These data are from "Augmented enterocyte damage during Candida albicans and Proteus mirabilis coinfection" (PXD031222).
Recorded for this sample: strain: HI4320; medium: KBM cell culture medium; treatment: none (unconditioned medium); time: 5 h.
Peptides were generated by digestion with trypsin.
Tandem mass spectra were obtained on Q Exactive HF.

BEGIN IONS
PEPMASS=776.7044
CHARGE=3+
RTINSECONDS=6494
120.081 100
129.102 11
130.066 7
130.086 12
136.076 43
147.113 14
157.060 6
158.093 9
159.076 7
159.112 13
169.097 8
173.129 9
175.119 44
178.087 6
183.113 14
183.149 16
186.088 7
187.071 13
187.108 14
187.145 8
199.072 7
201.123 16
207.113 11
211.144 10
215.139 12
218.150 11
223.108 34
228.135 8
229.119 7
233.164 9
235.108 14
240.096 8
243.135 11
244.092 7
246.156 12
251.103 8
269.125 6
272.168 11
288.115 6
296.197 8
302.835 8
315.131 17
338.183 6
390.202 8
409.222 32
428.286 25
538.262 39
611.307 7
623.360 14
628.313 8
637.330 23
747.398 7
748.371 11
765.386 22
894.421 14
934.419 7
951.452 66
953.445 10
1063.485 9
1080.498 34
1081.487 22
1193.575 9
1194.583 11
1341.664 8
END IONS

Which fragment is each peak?
| m/z | ion |
|---|---|
| 175.119 | y1 |
| 246.156 | y2 |
| 409.222 | y3 |
| 538.262 | y4 |
| 637.330 | y5 |
| 765.386 | y6 |
| 894.421 | y7 |
| 951.452 | y8 |
| 1080.498 | y9 |
| 1193.575 | y10 |
| 201.123 | b2 |
| 158.093 | y1-NH3 |
| 748.371 | y6-NH3 |
| 934.419 | y8-NH3 |
| 1063.485 | y9-NH3 |
| 183.113 | b2-H2O |
| 296.197 | b3-H2O |
| 611.307 | b6-NH3 |
| 173.129 | a2 |
| 159.076 | int(EG-CO) |
| 186.088 | int(NA) |
| 187.071 | int(EG) |
| 187.145 | int(TI-CO) |
| 207.113 | int(YA-CO) |
| 215.139 | int(TI) |
| 228.135 | int(QV) |
| 229.119 | int(VE) |
| 235.108 | int(YA) |
| 243.135 | int(IE) |
| 244.092 | int(EN) |
| 315.131 | int(ENA) |
| 390.202 | int(EFL) |
| 120.081 | F immonium |
| 136.076 | Y immonium |
| 1194.583 | y10 isotope |

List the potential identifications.
VTIENAGSSEFLEGEQVEYAR - 99%